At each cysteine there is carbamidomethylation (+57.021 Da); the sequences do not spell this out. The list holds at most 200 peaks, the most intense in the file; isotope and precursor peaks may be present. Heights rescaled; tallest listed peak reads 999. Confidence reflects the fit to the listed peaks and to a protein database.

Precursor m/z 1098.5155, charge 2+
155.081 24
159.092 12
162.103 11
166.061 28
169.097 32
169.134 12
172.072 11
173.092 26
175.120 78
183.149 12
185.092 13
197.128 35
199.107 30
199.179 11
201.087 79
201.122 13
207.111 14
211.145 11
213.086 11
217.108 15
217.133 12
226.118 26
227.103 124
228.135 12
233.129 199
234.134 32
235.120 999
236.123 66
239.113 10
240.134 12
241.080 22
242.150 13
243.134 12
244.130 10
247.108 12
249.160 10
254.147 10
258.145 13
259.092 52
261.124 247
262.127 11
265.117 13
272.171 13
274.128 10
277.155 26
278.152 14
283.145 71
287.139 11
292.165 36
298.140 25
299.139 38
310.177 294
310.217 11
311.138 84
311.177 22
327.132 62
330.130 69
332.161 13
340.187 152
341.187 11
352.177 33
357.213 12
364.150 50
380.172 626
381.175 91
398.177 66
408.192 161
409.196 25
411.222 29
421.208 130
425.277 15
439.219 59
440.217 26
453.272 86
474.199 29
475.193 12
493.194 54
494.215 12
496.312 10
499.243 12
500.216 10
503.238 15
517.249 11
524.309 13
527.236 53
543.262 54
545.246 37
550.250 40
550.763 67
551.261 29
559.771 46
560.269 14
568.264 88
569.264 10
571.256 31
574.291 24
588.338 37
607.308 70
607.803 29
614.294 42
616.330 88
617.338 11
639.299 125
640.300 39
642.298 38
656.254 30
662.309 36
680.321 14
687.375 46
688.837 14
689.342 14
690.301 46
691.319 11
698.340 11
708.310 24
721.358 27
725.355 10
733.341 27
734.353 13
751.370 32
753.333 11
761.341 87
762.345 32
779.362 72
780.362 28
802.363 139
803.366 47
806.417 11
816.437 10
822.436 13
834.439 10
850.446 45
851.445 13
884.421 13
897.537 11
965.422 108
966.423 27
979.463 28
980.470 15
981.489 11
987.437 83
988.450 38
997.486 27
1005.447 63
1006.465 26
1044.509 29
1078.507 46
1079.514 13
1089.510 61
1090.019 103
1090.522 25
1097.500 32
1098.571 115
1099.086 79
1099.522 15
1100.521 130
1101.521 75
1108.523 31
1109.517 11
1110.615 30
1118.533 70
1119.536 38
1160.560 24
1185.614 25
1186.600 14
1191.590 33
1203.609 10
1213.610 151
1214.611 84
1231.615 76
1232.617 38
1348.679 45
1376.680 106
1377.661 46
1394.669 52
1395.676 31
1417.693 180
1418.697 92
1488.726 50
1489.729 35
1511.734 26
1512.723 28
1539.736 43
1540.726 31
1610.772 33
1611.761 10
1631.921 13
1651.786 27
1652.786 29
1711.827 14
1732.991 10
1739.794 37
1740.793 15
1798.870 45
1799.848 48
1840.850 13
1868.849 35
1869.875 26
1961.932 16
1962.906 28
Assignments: y2 = 310.177; y3 = 439.219; y4 = 568.264; y5 = 639.299; y6 = 802.363; y7 = 965.422; y8 = 1078.507; y9 = 1191.590; y11 = 1417.693; y12 = 1488.726; y13 = 1651.786; y14 = 1798.870; y15 = 1961.932; b2 = 235.120; b3 = 398.177; b4 = 545.246; b5 = 708.310; b6 = 779.362; b8 = 1005.447; b9 = 1118.533; b9++ = 559.771; b10 = 1231.615; b11 = 1394.669; y2-H2O = 292.165; y3-H2O = 421.208; y4-H2O = 550.250; b2-H2O = 217.108; b3-H2O = 380.172; b4-H2O = 527.236; b5-H2O = 690.301; b6-H2O = 761.341; b8-H2O = 987.437; b8-H2O++ = 494.215; b9-H2O = 1100.521; b9-H2O++ = 550.763; b10-H2O = 1213.610; b10-H2O++ = 607.308; b11-H2O = 1376.680; b11-H2O++ = 688.837; b12-H2O = 1539.736; b13-H2O = 1610.772; b14-H2O = 1739.794; b15-H2O = 1868.849; a5 = 680.321; precursor-H2O++ = 1089.510; precursor-NH3++ = 1090.019; int AP = 169.097; int AE-CO = 173.092; int PE-CO = 199.107; int AE = 201.087; int PE = 227.103; int PY-CO = 233.129; int EE-H2O = 241.080; int EL = 243.134; int LY-CO = 249.160; int EE = 259.092; int PY = 261.124; int LY = 277.155; int YF-CO = 283.145; int APE = 298.140; int YY-CO = 299.139; int YF = 311.138; int YY = 327.132; int AEE = 330.130; int YAP = 332.161; int PEL = 340.187; int YAE = 364.150; int PYF = 408.192; int APEL = 411.222; int LYY = 440.217; int PELL = 453.272; int YFY = 474.199; int YAEE = 493.194; int PYFY = 571.256; int PELLY = 616.330; int PY-CO iso1 = 234.134; b2 iso1 = 236.123; int PY iso1 = 262.127; y2 iso1 = 311.177; b3-H2O iso1 = 381.175; int PYF iso1 = 409.196; b9-H2O++ iso1 = 551.261; b9++ iso1 = 560.269; y4 iso1 = 569.264; int PELLY iso1 = 617.338; y5 iso1 = 640.300; b11-H2O++ iso1 = 689.342; b6-H2O iso1 = 762.345; b6 iso1 = 780.362; y6 iso1 = 803.366; y7 iso1 = 966.423; y8 iso1 = 1079.514; precursor-NH3++ iso1 = 1090.522; b9-H2O iso1 = 1101.521; b9 iso1 = 1119.536; b10-H2O iso1 = 1214.611; b10 iso1 = 1232.617; b11 iso1 = 1395.676; y11 iso1 = 1418.697; y12 iso1 = 1489.729; b12-H2O iso1 = 1540.726; b13-H2O iso1 = 1611.761; y13 iso1 = 1652.786; b14-H2O iso1 = 1740.793
Match: HPYFYAPELLYYAEEYK (confident)
Mass error: -4.0 ppm
Intensity explained: 78%
Protein match: Albumin (ALB, P49064)
Residues: 170-186
Taxon: Felis catus

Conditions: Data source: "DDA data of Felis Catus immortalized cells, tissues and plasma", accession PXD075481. Source organism: Felis catus. Sample conditions: material: brain tissue; health: healthy. Digest: trypsin. The measurements used Q Exactive HF as the mass spectrometer and HCD for fragmentation.